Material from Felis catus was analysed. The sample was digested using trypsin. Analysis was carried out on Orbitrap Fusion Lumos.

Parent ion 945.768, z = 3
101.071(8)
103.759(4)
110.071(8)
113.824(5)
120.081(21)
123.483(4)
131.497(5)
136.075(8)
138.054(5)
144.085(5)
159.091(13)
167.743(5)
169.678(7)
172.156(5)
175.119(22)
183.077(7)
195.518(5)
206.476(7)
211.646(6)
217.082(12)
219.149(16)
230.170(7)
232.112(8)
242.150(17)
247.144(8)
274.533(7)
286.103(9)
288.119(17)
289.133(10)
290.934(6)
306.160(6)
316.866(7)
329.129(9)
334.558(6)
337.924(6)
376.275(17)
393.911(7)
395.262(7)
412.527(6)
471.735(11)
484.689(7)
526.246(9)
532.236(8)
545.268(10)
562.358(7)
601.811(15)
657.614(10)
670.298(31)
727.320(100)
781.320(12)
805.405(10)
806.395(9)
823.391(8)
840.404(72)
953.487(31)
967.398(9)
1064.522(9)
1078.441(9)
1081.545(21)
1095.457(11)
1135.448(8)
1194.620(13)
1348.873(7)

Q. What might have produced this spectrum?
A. VFSSEC(cam)AWQC(cam)VSEALQILGGSGYMR
ID confidence: secure

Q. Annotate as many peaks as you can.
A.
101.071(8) [imm. Q]
103.759(4) [n/a]
110.071(8) [n/a]
113.824(5) [n/a]
120.081(21) [imm. F]
123.483(4) [n/a]
131.497(5) [n/a]
136.075(8) [imm. Y]
138.054(5) [n/a]
144.085(5) [n/a]
159.091(13) [imm. W]
167.743(5) [n/a]
169.678(7) [n/a]
172.156(5) [n/a]
175.119(22) [y1]
183.077(7) [n/a]
195.518(5) [n/a]
206.476(7) [n/a]
211.646(6) [n/a]
217.082(12) [int SE]
219.149(16) [a2]
230.170(7) [n/a]
232.112(8) [n/a]
242.150(17) [int LQ]
247.144(8) [b2]
274.533(7) [n/a]
286.103(9) [n/a]
288.119(17) [int SEA]
289.133(10) [y2-NH3]
290.934(6) [n/a]
306.160(6) [y2]
316.866(7) [n/a]
329.129(9) [n/a]
334.558(6) [n/a]
337.924(6) [n/a]
376.275(17) [n/a]
393.911(7) [n/a]
395.262(7) [n/a]
412.527(6) [n/a]
471.735(11) [n/a]
484.689(7) [n/a]
526.246(9) [y4]
532.236(8) [b5-H2O]
545.268(10) [n/a]
562.358(7) [n/a]
601.811(15) [n/a]
657.614(10) [n/a]
670.298(31) [y6]
727.320(100) [y7]
781.320(12) [b7]
805.405(10) [n/a]
806.395(9) [n/a]
823.391(8) [n/a]
840.404(72) [y8]
953.487(31) [y9]
967.398(9) [b8]
1064.522(9) [y10-NH3]
1078.441(9) [n/a]
1081.545(21) [y10]
1095.457(11) [b9]
1135.448(8) [n/a]
1194.620(13) [y11]
1348.873(7) [n/a]

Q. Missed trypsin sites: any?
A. Count: 0.

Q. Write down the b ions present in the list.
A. b2, b7, b8 and b9.

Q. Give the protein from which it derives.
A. Acyl-CoA dehydrogenase family member 9 (ACAD9, A0ABI7WV24), residues 384 to 408.